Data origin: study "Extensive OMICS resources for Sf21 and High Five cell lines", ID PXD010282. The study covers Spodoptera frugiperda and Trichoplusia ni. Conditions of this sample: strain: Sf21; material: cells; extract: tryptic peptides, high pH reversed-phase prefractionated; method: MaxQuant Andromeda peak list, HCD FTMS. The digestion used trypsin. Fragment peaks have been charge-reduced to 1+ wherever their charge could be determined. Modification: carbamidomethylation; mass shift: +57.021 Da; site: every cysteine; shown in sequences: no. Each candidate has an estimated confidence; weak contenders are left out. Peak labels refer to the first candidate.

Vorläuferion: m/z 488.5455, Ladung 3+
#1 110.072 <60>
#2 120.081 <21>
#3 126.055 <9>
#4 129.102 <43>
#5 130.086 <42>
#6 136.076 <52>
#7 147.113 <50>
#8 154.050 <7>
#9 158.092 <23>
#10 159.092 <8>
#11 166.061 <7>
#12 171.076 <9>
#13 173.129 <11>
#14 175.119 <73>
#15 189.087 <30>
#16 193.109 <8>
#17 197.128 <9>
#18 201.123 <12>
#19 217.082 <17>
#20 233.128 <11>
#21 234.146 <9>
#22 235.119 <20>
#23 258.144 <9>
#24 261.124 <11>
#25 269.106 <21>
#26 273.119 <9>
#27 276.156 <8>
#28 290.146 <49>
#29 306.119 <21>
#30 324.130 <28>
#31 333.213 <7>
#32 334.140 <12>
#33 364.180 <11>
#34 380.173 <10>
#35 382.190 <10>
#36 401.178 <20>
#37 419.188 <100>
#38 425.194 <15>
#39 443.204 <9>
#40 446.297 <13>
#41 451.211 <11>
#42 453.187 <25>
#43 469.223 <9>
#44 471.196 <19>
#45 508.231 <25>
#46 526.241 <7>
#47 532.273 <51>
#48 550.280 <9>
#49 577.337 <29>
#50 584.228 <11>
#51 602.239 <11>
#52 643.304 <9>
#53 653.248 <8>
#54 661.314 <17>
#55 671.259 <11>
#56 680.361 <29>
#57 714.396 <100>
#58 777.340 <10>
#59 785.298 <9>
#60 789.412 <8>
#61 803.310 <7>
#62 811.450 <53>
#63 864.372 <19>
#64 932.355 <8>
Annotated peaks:
y1 +R: 175.119
y2 +D: 290.146
y3 +E: 419.188
y4 +I: 532.273
y5 +E: 661.314
b3 +EGH: 324.130
b4 +F: 471.196
b5 +M: 602.239
b7 +SN: 803.310
b8 +E: 932.355
y1-NH3: 158.092
y2-NH3: 273.119
y3-H2O: 401.178
y5-H2O: 643.304
b3-H2O: 306.119
b4-H2O: 453.187
b5-H2O: 584.228
b6-H2O: 671.259
b7-H2O: 785.298
a4: 443.204
immonium H: 110.072
immonium F: 120.081
Sequences that fit:
1. EGHFMSNEIEDR 99%
Mods: none
Formula: C60H90N18O23S
Calculated mass: 1462.6147 Da
Bond coverage: 8 of 11
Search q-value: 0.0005
Order not fixed by the main ion series: E1-H3, S6-N7